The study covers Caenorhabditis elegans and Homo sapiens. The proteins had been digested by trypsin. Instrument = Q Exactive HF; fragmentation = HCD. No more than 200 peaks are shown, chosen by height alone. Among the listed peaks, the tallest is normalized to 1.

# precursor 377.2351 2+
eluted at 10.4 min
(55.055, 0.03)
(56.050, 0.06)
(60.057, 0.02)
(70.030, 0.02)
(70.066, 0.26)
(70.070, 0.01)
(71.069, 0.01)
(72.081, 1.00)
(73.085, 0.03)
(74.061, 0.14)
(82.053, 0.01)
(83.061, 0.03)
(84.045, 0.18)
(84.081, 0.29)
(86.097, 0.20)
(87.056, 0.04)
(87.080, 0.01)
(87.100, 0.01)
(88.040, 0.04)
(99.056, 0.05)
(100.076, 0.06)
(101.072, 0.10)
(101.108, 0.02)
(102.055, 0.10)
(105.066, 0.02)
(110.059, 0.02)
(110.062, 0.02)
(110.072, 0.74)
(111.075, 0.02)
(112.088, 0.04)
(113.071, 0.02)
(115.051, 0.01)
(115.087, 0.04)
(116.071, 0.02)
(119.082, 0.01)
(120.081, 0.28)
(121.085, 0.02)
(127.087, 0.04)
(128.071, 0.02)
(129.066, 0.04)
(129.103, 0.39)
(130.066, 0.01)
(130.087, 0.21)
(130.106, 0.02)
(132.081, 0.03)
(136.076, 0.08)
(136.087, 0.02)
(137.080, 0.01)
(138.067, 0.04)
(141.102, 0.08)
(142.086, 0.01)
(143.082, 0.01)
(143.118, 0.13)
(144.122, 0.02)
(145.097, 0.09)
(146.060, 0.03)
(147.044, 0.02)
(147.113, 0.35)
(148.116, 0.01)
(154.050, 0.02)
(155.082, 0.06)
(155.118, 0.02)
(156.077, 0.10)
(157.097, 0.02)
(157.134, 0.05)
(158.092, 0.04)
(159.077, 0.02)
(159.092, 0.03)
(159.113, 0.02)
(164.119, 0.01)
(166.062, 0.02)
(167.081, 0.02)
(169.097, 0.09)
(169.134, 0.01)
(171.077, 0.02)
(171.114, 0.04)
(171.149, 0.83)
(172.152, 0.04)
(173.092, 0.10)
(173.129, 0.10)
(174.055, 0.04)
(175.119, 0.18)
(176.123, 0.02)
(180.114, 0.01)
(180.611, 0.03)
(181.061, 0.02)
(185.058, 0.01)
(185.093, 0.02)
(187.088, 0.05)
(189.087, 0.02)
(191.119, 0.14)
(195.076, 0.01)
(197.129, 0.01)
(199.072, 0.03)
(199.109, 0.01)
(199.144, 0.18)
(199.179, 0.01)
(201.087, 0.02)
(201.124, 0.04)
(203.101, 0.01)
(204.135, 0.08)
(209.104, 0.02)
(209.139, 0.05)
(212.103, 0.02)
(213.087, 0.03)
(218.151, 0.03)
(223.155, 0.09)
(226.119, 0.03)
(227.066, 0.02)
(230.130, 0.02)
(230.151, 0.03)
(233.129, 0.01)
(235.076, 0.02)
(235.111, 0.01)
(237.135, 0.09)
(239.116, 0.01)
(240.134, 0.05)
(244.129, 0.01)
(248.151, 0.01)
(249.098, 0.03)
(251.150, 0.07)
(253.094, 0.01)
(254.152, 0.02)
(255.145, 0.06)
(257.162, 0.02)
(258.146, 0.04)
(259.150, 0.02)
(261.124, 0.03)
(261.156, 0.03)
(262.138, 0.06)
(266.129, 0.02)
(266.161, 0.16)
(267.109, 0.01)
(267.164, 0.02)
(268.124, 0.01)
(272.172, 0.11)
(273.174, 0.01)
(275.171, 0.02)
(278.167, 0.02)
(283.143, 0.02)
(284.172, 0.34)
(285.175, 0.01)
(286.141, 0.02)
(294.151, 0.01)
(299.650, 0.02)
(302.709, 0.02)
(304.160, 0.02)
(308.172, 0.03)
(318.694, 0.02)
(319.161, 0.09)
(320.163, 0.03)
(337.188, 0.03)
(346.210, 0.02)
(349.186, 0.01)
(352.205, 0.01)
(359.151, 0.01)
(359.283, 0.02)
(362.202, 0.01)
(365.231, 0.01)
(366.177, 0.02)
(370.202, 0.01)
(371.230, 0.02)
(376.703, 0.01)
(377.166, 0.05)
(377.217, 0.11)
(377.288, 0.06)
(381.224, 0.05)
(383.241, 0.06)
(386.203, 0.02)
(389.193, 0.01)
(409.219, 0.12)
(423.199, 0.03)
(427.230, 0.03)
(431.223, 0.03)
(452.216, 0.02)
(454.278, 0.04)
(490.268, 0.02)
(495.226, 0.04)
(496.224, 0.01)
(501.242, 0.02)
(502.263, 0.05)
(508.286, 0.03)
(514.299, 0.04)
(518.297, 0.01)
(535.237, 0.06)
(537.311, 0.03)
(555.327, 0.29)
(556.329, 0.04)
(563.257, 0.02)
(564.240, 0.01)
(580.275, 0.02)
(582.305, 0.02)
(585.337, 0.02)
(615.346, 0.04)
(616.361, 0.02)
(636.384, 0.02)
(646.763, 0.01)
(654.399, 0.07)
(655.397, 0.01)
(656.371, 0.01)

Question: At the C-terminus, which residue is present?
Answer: Lysine, written K.

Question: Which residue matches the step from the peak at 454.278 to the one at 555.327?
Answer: A residue mass of 101.048, that of threonine (T), matches the observed gap of 101.049.

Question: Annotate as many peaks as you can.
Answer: 72.081 = V immonium, 171.149 = a2, 110.072 = H immonium, 129.103 = y1-H2O, 147.113 = y1, 284.172 = y2, 84.081 = K-NH3 immonium, 555.327 = y5, 130.087 = y1-NH3, 199.144 = b2, 266.161 = y2-H2O, 74.061 = T immonium, 143.118 = internal-AV-CO, 409.219 = internal-TAVH, 173.129 = internal-VT-CO, 173.092 = internal-TA, 145.097 = internal-TA-CO, 237.135 = internal-VH, 654.399 = y6, 155.082 = internal-TA-H2O, 383.241 = y3, 209.139 = internal-VH-CO, 454.278 = y4, 201.124 = internal-VT, 171.114 = internal-AV, 172.152 = a2+i, 556.329 = y5+i, 308.172 = internal-AVH, 537.311 = y5-H2O, 73.085 = V immonium+i, 111.075 = H immonium+i, 101.108 = K immonium, 278.167 = y5(2+), 318.694 = y6-H2O(2+), 130.106 = y1-H2O+i, 144.122 = internal-AV-CO+i, 636.384 = y6-H2O, 267.164 = y2-H2O+i, 371.230 = b4, 365.231 = y3-H2O, 285.175 = y2+i, 148.116 = y1+i, 655.397 = y6+i

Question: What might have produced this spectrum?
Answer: VVTAVHK
Reliability: 99%

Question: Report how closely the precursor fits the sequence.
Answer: Theoretical m/z 377.2345; mass error +1.6 ppm.

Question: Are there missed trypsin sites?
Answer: The peptide contains none.

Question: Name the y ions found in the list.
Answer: y1, y2, y3, y4, y5 and y6.